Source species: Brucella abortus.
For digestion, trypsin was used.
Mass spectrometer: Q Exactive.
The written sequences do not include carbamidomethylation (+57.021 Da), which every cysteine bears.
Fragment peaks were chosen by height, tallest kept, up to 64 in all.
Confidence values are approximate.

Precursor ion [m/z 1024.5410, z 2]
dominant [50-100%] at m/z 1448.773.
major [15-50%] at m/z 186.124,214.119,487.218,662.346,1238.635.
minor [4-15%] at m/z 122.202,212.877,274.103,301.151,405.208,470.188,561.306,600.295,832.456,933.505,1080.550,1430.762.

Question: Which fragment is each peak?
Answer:
ion	m/z
y5	405.208
y7 +GV	561.306
y8 +T	662.346
y10 +AV	832.456
y11 +T	933.505
y12 +F	1080.550
y14 +GT	1238.635
y16 +PL	1448.773
b2 +NV	214.119
b3 +S	301.151
b5 +AD	487.218
b6 +I	600.295
y16-H2O	1430.762
b5-NH3	470.188
a2	186.124
internal SAD	274.103

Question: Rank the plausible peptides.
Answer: NVSADIPLGTFTAVTGVSGGGK - confident

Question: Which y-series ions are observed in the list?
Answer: y5, y7, y8, y10, y11, y12, y14 and y16.

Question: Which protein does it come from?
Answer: UvrABC system protein A (uvrA, P0C0Z2), residues 648 to 669.

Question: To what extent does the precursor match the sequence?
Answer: Computed m/z 1024.5366, giving +4.3 ppm error.